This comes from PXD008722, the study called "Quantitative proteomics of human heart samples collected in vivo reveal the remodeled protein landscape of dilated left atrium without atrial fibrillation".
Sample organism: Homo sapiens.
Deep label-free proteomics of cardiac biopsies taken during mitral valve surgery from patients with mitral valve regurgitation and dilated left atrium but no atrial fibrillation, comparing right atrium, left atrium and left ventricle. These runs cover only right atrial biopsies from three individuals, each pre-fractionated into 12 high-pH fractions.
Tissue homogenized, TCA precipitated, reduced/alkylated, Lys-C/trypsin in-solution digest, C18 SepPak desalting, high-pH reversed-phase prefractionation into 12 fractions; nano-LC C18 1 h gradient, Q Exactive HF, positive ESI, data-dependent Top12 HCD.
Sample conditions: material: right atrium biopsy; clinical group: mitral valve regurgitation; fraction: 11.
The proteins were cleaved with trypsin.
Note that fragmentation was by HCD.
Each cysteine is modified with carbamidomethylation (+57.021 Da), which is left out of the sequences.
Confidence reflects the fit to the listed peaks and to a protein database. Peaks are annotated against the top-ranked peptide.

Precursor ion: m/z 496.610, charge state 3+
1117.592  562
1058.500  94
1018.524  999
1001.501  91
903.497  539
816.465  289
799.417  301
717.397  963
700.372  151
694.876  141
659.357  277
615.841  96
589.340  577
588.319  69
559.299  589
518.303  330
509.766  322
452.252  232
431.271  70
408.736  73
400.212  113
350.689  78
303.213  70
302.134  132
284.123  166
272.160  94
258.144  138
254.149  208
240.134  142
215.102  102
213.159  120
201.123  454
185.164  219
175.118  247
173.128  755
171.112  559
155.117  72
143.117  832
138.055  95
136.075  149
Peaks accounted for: 175.118 y1+ +R, 303.213 y2+ +K, 431.271 y3+ +Q, 518.303 y4+ +S, 589.340 y5+ +A, 717.397 y6+ +Q, 816.465 y7+ +V, 408.736 y7++, 903.497 y8+ +S, 452.252 y8++, 1018.524 y9+ +D, 509.766 y9++, 1117.592 y10+ +V, 559.299 y10++, 615.841 y11++ +I, 659.357 y12++ +S, 694.876 y13++ +A, 171.112 b2+ +VA, 258.144 b3+ +S, 700.372 y6-NH3+, 350.689 y6-NH3++, 1001.501 y9-NH3+, 240.134 b3-H2O+, 143.117 a2+, 173.128 int. SI-CO, 185.164 int. IV-CO, 201.123 int. SI, 213.159 int. IV, 215.102 int. VD, 254.149 int. ASI-H2O, 272.160 int. ASI, 284.123 int. VDS-H2O, 302.134 int. VDS
Proposed peptides:
  VASIVDSVQASQKR [0.99]
Molecular formula: C62H110N20O22 | Calculated mass: 1486.8104 Da | Explained intensity: 92% | Cleavages seen: 13 of 13 | Taxon: Homo sapiens | Precursor neutral mass: 1486.808 Da | Residues whose order the peaks leave open: none